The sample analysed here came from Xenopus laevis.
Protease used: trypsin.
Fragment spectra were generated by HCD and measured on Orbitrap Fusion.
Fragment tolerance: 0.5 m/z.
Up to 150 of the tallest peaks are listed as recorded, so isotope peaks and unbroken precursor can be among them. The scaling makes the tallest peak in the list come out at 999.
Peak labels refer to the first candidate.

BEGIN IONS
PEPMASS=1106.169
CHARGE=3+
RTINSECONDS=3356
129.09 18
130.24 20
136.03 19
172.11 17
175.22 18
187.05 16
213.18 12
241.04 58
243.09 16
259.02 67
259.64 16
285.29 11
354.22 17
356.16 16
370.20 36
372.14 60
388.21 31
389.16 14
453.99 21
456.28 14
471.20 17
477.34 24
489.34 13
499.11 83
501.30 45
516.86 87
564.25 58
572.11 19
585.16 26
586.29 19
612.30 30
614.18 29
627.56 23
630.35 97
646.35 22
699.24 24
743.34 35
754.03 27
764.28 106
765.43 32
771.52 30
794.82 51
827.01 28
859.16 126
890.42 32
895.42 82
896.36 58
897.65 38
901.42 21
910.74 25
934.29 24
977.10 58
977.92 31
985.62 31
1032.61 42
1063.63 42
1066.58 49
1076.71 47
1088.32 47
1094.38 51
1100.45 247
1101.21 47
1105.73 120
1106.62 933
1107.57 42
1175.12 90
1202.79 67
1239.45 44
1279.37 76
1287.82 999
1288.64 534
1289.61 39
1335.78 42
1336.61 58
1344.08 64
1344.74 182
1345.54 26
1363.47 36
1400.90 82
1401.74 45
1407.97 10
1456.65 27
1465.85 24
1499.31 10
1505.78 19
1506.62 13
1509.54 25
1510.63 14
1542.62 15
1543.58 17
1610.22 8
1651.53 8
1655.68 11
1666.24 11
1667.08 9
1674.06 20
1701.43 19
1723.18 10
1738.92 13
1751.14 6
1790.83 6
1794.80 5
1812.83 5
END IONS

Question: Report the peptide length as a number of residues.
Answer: 29 residues.

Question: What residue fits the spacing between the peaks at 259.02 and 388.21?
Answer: The gap is 129.19, which matches glutamate (E), residue mass 129.04.

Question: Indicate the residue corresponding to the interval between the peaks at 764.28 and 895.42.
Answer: The interval measures 131.14 and matches methionine (M), residue mass 131.04.

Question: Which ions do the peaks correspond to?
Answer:
477.34: y5
564.25: y6 +S
764.28: y8 +SI
895.42: y9 +M
1032.61: y10 +H
516.86: y10(2+)
1066.58: y19(2+)
1287.82: y23(2+)
859.16: y23(3+)
1344.08: y24(2+) +L
1400.90: y25(2+) +L
934.29: y25(3+)
259.02: b2 +EE
388.21: b3 +E
630.35: b5 +EL
743.34: b6 +L
241.04: b2-H2O
370.20: b3-H2O
499.11: b4-H2O
612.30: b5-H2O
1100.45: prec-H2O(3+)
765.43: y8 isotope
896.36: y9 isotope

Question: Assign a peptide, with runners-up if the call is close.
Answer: {"EEEELLPESERPEMLSEQEHMSISGSSAR": "99%"}

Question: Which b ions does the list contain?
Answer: b2, b3, b5 and b6.